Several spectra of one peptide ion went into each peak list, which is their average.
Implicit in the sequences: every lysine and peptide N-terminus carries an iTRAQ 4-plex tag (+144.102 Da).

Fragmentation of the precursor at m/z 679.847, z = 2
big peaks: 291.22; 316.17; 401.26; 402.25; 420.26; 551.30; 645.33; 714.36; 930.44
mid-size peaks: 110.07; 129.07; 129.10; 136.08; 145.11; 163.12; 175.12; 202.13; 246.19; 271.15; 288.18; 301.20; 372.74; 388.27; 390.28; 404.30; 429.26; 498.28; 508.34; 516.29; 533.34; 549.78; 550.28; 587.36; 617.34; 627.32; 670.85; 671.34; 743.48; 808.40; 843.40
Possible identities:
#1 GNISEYMEK [99%]
Chemical formula: C53[13C]6H95N13[15N]2O19S | Calculated mass: 1357.6791 Da | Intensity explained: 78%
Peak identities: 136.08 -> immonium Y, 145.11 -> intact tag, 202.13 -> b1+, 288.18 -> a2+, 291.22 -> y1+, 316.17 -> b2+, 401.26 -> a3+, 402.25 -> y2-H2O+, 420.26 -> y2+, 429.26 -> b3+, 498.28 -> b4-H2O+, 516.29 -> b4+, 551.30 -> y3+, 617.34 -> a5+, 627.32 -> b5-H2O+, 645.33 -> b5+, 670.85 -> precursor-H2O++, 671.34 -> precursor-NH3++, 714.36 -> y4+, 808.40 -> b6+, 843.40 -> y5+, 930.44 -> y6+

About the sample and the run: Sample source (organism): Plasmodium falciparum. Fragment ions were generated by HCD.